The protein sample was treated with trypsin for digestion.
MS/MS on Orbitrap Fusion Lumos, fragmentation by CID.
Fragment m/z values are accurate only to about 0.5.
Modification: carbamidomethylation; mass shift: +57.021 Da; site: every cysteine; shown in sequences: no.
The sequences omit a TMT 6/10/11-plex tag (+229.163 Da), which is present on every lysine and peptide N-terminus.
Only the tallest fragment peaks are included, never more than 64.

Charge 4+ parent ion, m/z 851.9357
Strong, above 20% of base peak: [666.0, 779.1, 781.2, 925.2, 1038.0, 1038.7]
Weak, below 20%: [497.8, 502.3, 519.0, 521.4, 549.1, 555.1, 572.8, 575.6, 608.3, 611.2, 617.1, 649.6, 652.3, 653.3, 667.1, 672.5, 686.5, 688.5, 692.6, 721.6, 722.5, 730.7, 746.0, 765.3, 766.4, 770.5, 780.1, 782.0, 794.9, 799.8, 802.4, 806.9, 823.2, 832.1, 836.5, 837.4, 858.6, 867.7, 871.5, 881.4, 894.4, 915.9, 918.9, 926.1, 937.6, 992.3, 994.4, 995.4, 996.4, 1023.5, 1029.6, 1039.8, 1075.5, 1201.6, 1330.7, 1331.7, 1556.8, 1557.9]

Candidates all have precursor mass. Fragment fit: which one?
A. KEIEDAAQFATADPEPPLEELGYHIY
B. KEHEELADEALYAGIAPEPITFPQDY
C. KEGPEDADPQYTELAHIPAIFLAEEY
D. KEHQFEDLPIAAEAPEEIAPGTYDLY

KEIEDAAQFATADPEPPLEELGYHIY, candidate A. Matched ions (b and y): 22 for A, 7 for B, 2 for C and 5 for D.

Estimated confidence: confident, 99%
Fragment matches:
y(5) 652.3
y(6) +L 765.3
y(7) +E 894.4
y(8) +E 1023.5
y(11) +PPL 1330.7
y(11)++ 666.0
y(13) +PE 1556.8
y(13)++ 779.1
y(14)++ +D 836.5
b(6)++ 572.8
b(8)++ +AQ 672.5
b(9)++ +F 746.0
b(10)++ +A 781.2
b(12)++ +TA 867.7
b(13)++ +D 925.2
b(15)++ +PE 1038.0
b(12)-H2O++ 858.6
a(2) 688.5
y(5) 13C 653.3
y(11) 13C 1331.7
y(13) 13C 1557.9